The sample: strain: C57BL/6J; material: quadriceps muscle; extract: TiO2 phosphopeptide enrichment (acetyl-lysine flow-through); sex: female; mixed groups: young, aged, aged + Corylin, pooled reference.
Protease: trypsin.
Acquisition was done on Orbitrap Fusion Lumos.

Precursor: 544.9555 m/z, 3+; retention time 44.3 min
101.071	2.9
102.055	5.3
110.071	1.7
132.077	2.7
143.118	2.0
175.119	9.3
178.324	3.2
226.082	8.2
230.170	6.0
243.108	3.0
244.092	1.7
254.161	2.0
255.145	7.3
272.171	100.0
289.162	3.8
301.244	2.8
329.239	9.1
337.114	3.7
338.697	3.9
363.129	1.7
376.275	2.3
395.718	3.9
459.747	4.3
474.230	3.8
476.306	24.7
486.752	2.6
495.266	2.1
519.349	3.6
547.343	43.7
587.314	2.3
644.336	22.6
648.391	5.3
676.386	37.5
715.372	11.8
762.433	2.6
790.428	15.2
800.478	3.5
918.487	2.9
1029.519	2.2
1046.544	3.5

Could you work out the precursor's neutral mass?
1631.845 Da, which is the difference m/z − 1.00728 multiplied by 3.

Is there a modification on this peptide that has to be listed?
Yes, record a TMT 6/10/11-plex tag on the N-terminus.

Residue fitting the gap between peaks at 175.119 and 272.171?
Peak-to-peak difference 97.052; matches proline (P), residue mass 97.053.

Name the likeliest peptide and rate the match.
[TMT6plex]-VFAENQAGLSDPR (0.99)

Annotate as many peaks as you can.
[(101.071, "Imm-Q"), (102.055, "Imm-E"), (175.119, "y1+"), (226.082, "int(EN-H2O)"), (230.170, "tag ion"), (243.108, "int(NQ)"), (244.092, "int(EN)"), (254.161, "y2-H2O+"), (255.145, "y2-NH3+"), (272.171, "y2+"), (301.244, "a1+"), (329.239, "b1+"), (474.230, "y4+"), (476.306, "b2+"), (519.349, "a3+"), (547.343, "b3+"), (587.314, "y5+"), (644.336, "y6+"), (648.391, "a4+"), (676.386, "b4+"), (715.372, "y7+"), (762.433, "a5+"), (790.428, "b5+"), (918.487, "b6+"), (1029.519, "b8-NH3+"), (1046.544, "b8+")]

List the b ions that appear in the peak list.
b1, b2, b3, b4, b5, b6 and b8.